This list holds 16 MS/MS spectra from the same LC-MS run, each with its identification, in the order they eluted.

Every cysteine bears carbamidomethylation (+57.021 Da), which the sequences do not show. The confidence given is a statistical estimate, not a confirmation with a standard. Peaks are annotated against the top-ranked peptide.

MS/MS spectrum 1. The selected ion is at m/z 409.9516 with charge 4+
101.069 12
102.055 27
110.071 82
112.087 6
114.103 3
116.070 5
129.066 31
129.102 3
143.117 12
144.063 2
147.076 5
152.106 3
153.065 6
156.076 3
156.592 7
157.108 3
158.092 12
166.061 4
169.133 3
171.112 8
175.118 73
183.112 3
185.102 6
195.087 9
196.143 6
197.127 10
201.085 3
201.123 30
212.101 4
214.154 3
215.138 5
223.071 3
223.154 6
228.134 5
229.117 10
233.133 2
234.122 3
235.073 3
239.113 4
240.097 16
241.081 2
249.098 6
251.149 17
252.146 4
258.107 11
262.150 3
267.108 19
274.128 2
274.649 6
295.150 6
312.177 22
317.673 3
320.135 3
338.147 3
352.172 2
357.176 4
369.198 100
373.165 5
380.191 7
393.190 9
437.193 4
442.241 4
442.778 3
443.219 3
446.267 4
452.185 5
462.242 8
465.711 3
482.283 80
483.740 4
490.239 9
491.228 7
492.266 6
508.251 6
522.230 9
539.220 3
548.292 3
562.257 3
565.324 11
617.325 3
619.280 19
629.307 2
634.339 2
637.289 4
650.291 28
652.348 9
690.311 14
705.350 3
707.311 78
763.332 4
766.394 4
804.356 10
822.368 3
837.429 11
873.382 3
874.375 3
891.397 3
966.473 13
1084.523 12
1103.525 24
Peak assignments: y1 at 175.118, y2 at 312.177, y2²⁺ at 156.592, y3 at 369.198, y3²⁺ at 185.102, y4 at 482.283, b2 at 229.117, b3 at 357.176, y1-H2O at 157.108, y1-NH3 at 158.092, y2-NH3 at 295.150, y3-NH3 at 352.172, y4-NH3²⁺ at 233.133, y6-CH4SO at 652.348, y7-CH4SO at 766.394, y8-CH4SO at 837.429, y9-CH4SO at 966.473, y10-CH4SO at 1103.525, a2 at 201.123, int HEA-H2O at 320.135, int HEA at 338.147, int LHE at 380.191, int HEAN at 452.185, int EQLH at 508.251, imm. Q at 101.069, imm. E at 102.055, imm. H at 110.071, imm. R-NH3 at 112.087
Proposed peptides:
- VEQLHEANSM[Oxidation]LGHR: almost certain
Another precursor seems to contribute: LGGAEMSR/2 at m/z 410.70, with b2 at 171.112, b3 at 228.134, y2 at 262.150, y3 at 393.190, y4 at 522.230, y6 at 650.291, y7 at 707.311

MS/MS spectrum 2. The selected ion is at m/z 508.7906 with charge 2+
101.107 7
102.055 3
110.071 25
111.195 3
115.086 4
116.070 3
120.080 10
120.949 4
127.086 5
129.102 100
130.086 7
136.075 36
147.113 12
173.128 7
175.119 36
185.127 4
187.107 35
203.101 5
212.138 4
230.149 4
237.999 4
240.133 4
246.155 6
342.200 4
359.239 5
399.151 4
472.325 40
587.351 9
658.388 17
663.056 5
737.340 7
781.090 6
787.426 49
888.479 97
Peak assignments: y1 at 175.119, y2 at 246.155, y3 at 359.239, y4 at 472.325, y5 at 587.351, y6 at 658.388, y7 at 787.426, y8 at 888.479, b2 at 230.149, b2-H2O at 212.138, a1 at 101.107, int IA at 185.127, int DLI at 342.200, imm. E at 102.055
Proposed peptides:
- KTEADLIAR: almost certain

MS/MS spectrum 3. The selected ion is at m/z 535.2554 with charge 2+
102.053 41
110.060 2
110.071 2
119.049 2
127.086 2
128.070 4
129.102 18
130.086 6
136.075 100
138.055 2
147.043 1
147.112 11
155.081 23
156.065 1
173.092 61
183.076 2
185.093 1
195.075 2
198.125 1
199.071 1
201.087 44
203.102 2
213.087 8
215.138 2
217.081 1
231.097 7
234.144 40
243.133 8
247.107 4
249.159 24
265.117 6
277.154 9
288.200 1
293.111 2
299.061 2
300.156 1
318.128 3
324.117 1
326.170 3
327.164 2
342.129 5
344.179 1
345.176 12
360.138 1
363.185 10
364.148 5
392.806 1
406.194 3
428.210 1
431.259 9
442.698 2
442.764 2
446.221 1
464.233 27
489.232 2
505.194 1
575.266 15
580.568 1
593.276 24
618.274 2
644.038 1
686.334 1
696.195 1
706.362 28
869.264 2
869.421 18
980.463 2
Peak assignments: y1 at 147.112, y2 at 234.144, y3 at 363.185, y4 at 464.233, y5 at 593.276, y6 at 706.362, y7 at 869.421, b2 at 201.087, b3 at 364.148, y1-H2O at 129.102, y1-NH3 at 130.086, y3-H2O at 345.176, y4-H2O at 446.221, y5-H2O at 575.266, y8-H2O at 980.463, b2-H2O at 183.076, a2 at 173.092, int ES-H2O at 199.071, int ET-CO at 203.102, int ET-H2O at 213.087, int LE-CO at 215.138, int ES at 217.081, int ET at 231.097, int LE at 243.133, int YL-CO at 249.159, int EY-CO at 265.117, int YL at 277.154, int EY at 293.111, int TES at 318.128, int LET-H2O at 326.170, int ETE-H2O at 342.129, int LET at 344.179, int ETE at 360.138, int EYL at 406.194, imm. E at 102.053, imm. Y at 136.075
Proposed peptides:
- AEYLETESK: almost certain

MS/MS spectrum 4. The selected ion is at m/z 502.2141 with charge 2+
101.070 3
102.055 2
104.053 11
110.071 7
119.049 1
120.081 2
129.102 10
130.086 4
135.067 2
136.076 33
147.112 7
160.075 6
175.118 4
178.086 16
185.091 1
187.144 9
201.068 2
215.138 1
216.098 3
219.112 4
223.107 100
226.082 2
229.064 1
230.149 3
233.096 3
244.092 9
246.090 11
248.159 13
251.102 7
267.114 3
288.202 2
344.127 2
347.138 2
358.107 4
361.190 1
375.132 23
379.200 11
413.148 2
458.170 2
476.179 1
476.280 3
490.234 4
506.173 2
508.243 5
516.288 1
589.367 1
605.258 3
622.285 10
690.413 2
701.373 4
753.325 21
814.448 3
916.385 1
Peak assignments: y1 at 147.112, y2 at 248.159, y3 at 379.200, y4 at 508.243, y5 at 622.285, y6 at 753.325, y7 at 916.385, b2 at 251.102, y1-H2O at 129.102, y1-NH3 at 130.086, y2-H2O at 230.149, y3-H2O at 361.190, y4-H2O at 490.234, y5-NH3 at 605.258, a2 at 223.107, int NE-CO at 216.098, int NE-H2O at 226.082, int MT at 233.096, int NE at 244.092, int MN at 246.090, int MNE at 375.132, int NEMT at 476.179, int MNEM at 506.173, imm. E at 102.055, imm. M at 104.053, imm. Y at 136.076
Proposed peptides:
- SYMNEMTK: almost certain

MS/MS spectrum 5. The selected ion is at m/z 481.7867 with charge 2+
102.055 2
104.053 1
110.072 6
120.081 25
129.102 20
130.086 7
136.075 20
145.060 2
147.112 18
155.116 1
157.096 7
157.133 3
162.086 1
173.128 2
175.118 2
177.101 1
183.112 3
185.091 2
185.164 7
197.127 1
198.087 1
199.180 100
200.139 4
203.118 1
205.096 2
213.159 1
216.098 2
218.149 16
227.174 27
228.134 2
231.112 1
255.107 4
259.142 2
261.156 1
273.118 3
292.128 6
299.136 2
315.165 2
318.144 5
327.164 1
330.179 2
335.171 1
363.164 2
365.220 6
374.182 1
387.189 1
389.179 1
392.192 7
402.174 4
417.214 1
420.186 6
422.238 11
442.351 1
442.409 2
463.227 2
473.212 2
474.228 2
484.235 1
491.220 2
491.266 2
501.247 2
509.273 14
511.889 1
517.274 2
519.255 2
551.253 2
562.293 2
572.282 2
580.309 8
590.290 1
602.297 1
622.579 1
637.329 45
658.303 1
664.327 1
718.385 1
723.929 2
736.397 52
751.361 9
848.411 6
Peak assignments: y1 at 147.112, y2 at 218.149, y3 at 365.220, y4 at 422.238, y5 at 509.273, y6 at 580.309, y7 at 637.329, y8 at 736.397, b2 at 227.174, y1-H2O at 129.102, y1-NH3 at 130.086, y2-H2O at 200.139, y6-H2O at 562.293, y8-H2O at 718.385, a2 at 199.180, int SG at 145.060, int VG at 157.096, int GF-CO at 177.101, int IV-CO at 185.164, int GAS-H2O at 198.087, int GF at 205.096, int IV at 213.159, int GAS at 216.098, int VGA at 228.134, int GASG at 273.118, int SGF at 292.128, int VGAS at 315.165, int ASGF at 363.164, imm. F at 120.081
Proposed peptides:
- LIVGASGFAK: almost certain

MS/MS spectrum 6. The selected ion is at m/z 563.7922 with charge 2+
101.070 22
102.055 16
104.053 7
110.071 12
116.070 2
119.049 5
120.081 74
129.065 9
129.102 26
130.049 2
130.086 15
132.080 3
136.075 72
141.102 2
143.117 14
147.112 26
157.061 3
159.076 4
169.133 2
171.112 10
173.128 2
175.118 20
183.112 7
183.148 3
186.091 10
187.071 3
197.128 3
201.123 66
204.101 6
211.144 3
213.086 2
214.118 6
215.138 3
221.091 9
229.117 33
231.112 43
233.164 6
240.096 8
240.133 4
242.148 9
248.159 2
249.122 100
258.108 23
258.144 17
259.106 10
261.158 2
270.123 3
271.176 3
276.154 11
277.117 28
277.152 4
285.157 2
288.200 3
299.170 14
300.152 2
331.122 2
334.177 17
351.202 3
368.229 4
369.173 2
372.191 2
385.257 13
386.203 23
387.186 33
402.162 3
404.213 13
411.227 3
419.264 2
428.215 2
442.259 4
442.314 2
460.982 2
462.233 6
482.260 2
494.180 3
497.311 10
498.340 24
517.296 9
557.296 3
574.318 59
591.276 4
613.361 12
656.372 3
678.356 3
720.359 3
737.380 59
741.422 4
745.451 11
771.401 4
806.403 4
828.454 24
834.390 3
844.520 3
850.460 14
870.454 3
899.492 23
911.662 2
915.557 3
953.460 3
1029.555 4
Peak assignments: y1 at 147.112, y2 at 276.154, y3 at 404.213, y4 at 517.296, y5 at 574.318, y6 at 737.380, y7 at 850.460, b2 at 277.117, y1-H2O at 129.102, y1-NH3 at 130.086, y2-H2O at 258.144, y3-H2O at 386.203, y3-NH3 at 387.186, y5-NH3 at 557.296, y6-NH3 at 720.359, b2-H2O at 259.106, b3-H2O at 372.191, a1 at 102.055, a2 at 249.122, int GL-CO at 143.117, int GL at 171.112, int YG at 221.091, int FI-CO at 233.164, int QE-H2O at 240.096, int LQ at 242.148, int QE at 258.108, int FI at 261.158, int IY at 277.152, int GLQ at 299.170, int IYG at 334.177, int GLQE at 428.215, int YGLQ at 462.233, imm. Q at 101.070, imm. F at 120.081, imm. Y at 136.075
Proposed peptides:
- EFIYGLQEK: almost certain

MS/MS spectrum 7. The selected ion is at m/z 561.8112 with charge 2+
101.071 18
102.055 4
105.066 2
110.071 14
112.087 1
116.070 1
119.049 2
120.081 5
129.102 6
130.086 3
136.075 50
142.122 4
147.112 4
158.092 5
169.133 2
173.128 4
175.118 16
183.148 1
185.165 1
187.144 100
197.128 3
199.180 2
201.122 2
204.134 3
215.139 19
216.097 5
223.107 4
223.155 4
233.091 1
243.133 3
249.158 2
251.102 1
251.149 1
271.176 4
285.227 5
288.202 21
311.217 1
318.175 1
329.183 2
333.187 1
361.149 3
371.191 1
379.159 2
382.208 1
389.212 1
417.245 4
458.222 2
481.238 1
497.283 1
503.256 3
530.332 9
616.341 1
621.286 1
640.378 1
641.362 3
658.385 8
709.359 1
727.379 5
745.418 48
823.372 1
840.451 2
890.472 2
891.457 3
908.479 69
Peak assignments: y1 at 175.118, y2 at 288.202, y3 at 417.245, y4 at 530.332, y5 at 658.385, y6 at 745.418, y7 at 908.479, b2 at 215.139, y1-NH3 at 158.092, y2-NH3 at 271.176, y5-H2O at 640.378, y5-NH3 at 641.362, y7-H2O at 890.472, y7-NH3 at 891.457, b2-H2O at 197.128, a2 at 187.144, int SQ at 216.097, int YS-CO at 223.107, int YS-H2O at 233.091, int LE at 243.133, int YS at 251.102, int SQL at 329.183, int YSQ-H2O at 361.149, int QLE at 371.191, int YSQ at 379.159, int SQLE at 458.222, imm. Q at 101.071, imm. E at 102.055, imm. R-NH3 at 112.087, imm. Y at 136.075
Proposed peptides:
- TLYSQLEIR: almost certain
Another precursor seems to contribute: VFIHTELVEINANGK/3 at m/z 561.97, with y1 at 147.112, y2 at 204.134, y3 at 318.175, y4 at 389.212, b4 at 497.283, y5 at 503.256, y6 at 616.341, b6 at 727.379

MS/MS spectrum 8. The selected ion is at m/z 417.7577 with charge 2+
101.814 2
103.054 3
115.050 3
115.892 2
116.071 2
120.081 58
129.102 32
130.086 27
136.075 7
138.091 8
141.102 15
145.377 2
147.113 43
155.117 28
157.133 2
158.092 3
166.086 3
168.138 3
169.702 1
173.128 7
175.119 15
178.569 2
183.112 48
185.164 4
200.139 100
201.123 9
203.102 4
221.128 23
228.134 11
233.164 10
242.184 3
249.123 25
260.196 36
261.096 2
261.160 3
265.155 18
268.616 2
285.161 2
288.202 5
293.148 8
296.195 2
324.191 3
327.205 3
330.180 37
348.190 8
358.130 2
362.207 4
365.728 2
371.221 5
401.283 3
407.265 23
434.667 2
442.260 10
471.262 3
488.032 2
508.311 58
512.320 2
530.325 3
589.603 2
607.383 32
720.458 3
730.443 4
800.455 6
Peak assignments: y1 at 147.113, y2 at 260.196, y3 at 407.265, y4 at 508.311, y5 at 607.383, y6 at 720.458, b2 at 228.134, b3 at 327.205, y1-H2O at 129.102, y1-NH3 at 130.086, y2-H2O at 242.184, a2 at 200.139, int VT-CO at 173.128, int VT-H2O at 183.112, int VT at 201.123, int TF-CO at 221.128, int FL-CO at 233.164, int TF at 249.123, int FL at 261.160, int VTF-H2O at 330.180, int VTF at 348.190, int TFL at 362.207, imm. F at 120.081
Proposed peptides:
- NLVTFLK: almost certain

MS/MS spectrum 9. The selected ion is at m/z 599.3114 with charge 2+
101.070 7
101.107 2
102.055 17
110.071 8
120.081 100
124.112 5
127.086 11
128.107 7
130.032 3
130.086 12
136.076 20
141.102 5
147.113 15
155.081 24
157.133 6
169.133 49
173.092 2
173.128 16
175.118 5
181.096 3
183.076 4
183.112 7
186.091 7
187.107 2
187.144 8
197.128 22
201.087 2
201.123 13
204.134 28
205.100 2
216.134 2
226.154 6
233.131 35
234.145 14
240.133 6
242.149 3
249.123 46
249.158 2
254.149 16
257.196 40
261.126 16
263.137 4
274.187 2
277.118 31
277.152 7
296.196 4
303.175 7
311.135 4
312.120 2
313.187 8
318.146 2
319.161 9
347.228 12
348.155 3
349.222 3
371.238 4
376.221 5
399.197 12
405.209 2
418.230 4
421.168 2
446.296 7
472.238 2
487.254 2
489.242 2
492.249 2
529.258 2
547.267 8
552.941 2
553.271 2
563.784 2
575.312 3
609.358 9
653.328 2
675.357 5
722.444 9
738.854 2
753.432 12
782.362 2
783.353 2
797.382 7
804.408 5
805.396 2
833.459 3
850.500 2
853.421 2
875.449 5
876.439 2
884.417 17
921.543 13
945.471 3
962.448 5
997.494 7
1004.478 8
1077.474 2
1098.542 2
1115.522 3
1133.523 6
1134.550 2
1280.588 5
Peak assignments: y1 at 147.113, y4 at 492.249, y7 at 797.382, y7²⁺ at 399.197, y8 at 884.417, y9 at 997.494, y10 at 1098.542, b2 at 201.123, y1-NH3 at 130.086, b2-H2O at 183.112, b3-H2O at 296.196, a2 at 173.128, int GTFD at 421.168, imm. K at 101.107, imm. F at 120.081
Proposed peptides:
- VTLSGTFDMVK: almost certain
Another precursor seems to contribute: FEAQIYVLSK/2 at m/z 599.33, with y2 at 234.145, b2 at 277.118, y3 at 347.228, b3 at 348.155, y4 at 446.296, y5 at 609.358, y6 at 722.444, y7 at 850.500, y8 at 921.543

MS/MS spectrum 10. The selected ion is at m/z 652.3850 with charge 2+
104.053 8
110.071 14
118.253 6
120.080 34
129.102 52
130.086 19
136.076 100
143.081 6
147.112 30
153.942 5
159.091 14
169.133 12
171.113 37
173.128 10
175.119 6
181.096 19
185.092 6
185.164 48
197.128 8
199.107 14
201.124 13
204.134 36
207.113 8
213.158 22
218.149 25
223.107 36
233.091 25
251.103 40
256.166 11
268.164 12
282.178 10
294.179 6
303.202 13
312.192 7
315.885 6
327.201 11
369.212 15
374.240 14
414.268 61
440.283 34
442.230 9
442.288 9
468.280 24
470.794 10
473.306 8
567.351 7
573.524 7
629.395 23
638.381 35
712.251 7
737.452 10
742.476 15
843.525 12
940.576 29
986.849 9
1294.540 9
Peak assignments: y1 at 147.112, y2 at 204.134, y3 at 303.202, y4 at 374.240, y5 at 473.306, y7 at 629.395, y8 at 742.476, y9 at 843.525, y10 at 940.576, y10²⁺ at 470.794, b2 at 251.103, y1-H2O at 129.102, y1-NH3 at 130.086, b2-H2O at 233.091, a2 at 223.107, int GVV at 256.166, int IPT-H2O at 294.179, int IPT at 312.192, int GVVA at 327.201, int PTLG at 369.212, int PTLGV at 468.280, int PTLGVV at 567.351, imm. Y at 136.076
Proposed peptides:
- YSIPTLGVVAVGK: almost certain

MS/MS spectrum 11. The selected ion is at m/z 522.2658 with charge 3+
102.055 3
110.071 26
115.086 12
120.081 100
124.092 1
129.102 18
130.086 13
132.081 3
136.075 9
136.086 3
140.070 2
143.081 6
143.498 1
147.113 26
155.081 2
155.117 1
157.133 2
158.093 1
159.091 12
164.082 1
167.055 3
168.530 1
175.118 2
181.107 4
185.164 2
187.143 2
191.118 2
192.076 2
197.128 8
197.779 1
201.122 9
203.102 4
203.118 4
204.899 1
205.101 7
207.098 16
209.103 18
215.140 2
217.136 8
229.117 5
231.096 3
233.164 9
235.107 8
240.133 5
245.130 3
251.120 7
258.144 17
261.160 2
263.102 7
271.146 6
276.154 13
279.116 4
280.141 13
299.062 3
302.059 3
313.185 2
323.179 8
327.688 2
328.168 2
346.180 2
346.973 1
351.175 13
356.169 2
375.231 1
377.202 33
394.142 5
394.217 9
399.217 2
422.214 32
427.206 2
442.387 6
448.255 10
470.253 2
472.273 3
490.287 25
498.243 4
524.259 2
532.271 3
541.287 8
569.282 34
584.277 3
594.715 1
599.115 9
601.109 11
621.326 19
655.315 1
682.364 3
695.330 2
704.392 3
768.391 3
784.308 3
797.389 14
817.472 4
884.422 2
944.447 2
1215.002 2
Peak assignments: y1 at 147.113, y2 at 276.154, y3 at 377.202, y4 at 490.287, y5 at 621.326, y6 at 768.391, b2 at 143.081, b4 at 351.175, b5 at 422.214, b6 at 569.282, b7 at 682.364, b8 at 797.389, y1-H2O at 129.102, y1-NH3 at 130.086, y2-H2O at 258.144, y4-H2O at 472.273, a2 at 115.086, a4 at 323.179, a5 at 394.217, a6 at 541.287, int AH-CO at 181.107, int LT-CO at 187.143, int LT-H2O at 197.128, int ID-CO at 201.122, int TE-CO at 203.102, int AH at 209.103, int LT at 215.140, int ML-CO at 217.136, int ID at 229.117, int TE at 231.096, int FI-CO at 233.164, int DF-CO at 235.107, int ML at 245.130, int FM-CO at 251.120, int FI at 261.160, int DF at 263.102, int FM at 279.116, int AAH at 280.141, int MLT-H2O at 328.168, int MLT at 346.180, int HAF at 356.169, int DFM at 394.142, int AHAF at 427.206, imm. E at 102.055, imm. H at 110.071, imm. F at 120.081
Proposed peptides:
- AAAHAFIDFMLTEK: almost certain

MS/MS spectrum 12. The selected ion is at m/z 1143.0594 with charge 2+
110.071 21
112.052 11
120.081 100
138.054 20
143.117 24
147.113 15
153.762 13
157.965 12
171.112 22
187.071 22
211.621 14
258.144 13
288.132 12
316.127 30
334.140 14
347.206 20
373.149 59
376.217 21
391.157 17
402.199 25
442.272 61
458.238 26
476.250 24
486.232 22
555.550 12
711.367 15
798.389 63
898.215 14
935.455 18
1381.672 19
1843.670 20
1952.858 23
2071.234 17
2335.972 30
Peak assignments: y1 at 147.113, y3 at 376.217, y6 at 711.367, y7 at 798.389, y8 at 935.455, y12 at 1381.672, b2 at 187.071, b3 at 334.140, b4 at 391.157, y2-NH3 at 258.144, b3-H2O at 316.127, b4-H2O at 373.149, b5-H2O at 486.232, int GI-CO at 143.117, int GI at 171.112, int TATQ at 402.199, imm. H at 110.071, imm. F at 120.081
Proposed peptides:
- EGFGIETGLMTTIHSYTATQK: highly likely

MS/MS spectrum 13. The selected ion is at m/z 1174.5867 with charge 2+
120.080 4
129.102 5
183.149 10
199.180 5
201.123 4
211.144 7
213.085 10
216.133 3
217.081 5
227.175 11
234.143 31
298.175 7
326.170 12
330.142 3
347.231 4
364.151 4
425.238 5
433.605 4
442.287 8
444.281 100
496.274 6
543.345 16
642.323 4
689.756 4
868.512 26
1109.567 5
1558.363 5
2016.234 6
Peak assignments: y2 at 234.143, y3 at 347.231, y4 at 444.281, y5 at 543.345, y8 at 868.512, b2 at 227.175, y1-H2O at 129.102, y2-H2O at 216.133, b4-H2O at 425.238, a2 at 199.180, int PL-CO at 183.149, int LS at 201.123, int PL at 211.144, int PD at 213.085, int SE at 217.081, int PLS at 298.175, int PDI at 326.170, int SEF at 364.151, imm. F at 120.080
Proposed peptides:
- LLSEFSAMEGENTAPDIVPLSK: highly likely

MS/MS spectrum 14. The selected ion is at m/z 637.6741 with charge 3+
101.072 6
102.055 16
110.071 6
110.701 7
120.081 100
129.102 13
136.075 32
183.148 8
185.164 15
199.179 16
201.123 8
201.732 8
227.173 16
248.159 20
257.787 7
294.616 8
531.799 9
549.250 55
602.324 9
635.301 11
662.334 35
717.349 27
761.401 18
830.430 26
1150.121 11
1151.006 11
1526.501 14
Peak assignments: y2 at 248.159, y5 at 549.250, y6 at 662.334, y7 at 761.401, b2 at 227.173, y1-H2O at 129.102, a2 at 199.179, imm. E at 102.055, imm. F at 120.081, imm. Y at 136.075
Proposed peptides:
- IIAYNSELFVVIGDETK: highly likely

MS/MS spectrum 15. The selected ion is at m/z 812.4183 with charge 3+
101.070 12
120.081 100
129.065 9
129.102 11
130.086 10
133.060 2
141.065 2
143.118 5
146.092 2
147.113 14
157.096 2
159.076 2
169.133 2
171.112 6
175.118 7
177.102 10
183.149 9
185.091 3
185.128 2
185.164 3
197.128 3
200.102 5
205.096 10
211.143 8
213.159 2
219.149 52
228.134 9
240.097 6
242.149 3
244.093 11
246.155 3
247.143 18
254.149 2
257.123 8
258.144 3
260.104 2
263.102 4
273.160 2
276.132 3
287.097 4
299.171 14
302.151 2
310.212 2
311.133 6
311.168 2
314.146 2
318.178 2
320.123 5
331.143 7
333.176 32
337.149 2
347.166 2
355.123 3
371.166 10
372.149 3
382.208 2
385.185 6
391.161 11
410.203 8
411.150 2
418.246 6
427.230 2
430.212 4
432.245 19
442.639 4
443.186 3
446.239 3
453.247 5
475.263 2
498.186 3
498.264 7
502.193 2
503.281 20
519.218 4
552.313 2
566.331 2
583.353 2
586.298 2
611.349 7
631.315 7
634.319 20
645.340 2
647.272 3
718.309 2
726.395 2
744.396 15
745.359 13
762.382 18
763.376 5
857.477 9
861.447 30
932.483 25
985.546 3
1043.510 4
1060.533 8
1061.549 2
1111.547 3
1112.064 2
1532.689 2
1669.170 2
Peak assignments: y1 at 147.113, y3 at 333.176, y4 at 432.245, y5 at 503.281, y6 at 634.319, y7 at 762.382, y8 at 861.447, y9 at 932.483, y10 at 1060.533, b2 at 247.143, b3 at 318.178, b5 at 446.239, b7 at 631.315, b8 at 744.396, b9 at 857.477, b11 at 985.546, y1-H2O at 129.102, y1-NH3 at 130.086, y2-H2O at 258.144, y7-NH3 at 745.359, y10-NH3 at 1043.510, y11-NH3²⁺ at 586.298, b8-H2O at 726.395, a2 at 219.149, a5 at 418.246, int AG at 129.065, int VA-CO at 143.118, int VG at 157.096, int VA at 171.112, int GF-CO at 177.102, int IA at 185.128, int QA at 200.102, int GF at 205.096, int VQ at 228.134, int QL at 242.149, int DQ at 244.093, int QQ at 257.123, int QM at 260.104, int FD at 263.102, int AGF at 276.132, int GQL at 299.171, int MAV at 302.151, int GAGQ at 314.146, int GFD at 320.123, int QMA at 331.143, int DQQ at 372.149, int FDQ at 391.161, int QQAV at 427.230, int AVQM at 430.212, int DQQA at 443.186, int FDQQ at 519.218, imm. Q at 101.070, imm. F at 120.081
Proposed peptides:
- FVAGAGQLIAGFDQQAVQMAVGEK: almost certain

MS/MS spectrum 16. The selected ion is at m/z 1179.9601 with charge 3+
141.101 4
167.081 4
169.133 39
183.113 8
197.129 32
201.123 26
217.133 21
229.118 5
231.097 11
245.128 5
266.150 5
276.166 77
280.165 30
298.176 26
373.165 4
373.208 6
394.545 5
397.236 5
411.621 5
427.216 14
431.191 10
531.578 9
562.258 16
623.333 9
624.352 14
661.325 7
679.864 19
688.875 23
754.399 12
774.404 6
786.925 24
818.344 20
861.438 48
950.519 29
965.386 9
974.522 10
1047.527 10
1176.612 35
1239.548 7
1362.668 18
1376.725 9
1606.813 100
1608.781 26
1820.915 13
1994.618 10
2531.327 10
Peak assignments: y2 at 276.166, y5 at 562.258, y6 at 661.325, y7 at 774.404, y8 at 861.438, y9 at 974.522, y11 at 1176.612, y13 at 1362.668, y15 at 1606.813, y17 at 1820.915, b2 at 229.118, y4-NH3 at 431.191, b10-H2O at 1047.527, a2 at 201.123, a3 at 298.176, int VP-CO at 169.133, int VP at 197.129, int PF-CO at 217.133, int TE at 231.097, int PF at 245.128, int PVTE at 427.216
Proposed peptides:
- EVPVTVTTTHIPVTEITLPFGETTISLVNGDTR: highly likely

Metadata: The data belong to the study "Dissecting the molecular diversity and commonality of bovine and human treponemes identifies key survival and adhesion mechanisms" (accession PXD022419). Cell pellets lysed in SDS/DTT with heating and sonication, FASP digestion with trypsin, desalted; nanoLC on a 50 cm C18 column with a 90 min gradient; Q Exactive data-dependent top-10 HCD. Sample details: material: cell pellet. Cleavage enzyme: trypsin. Source instrument: Q Exactive.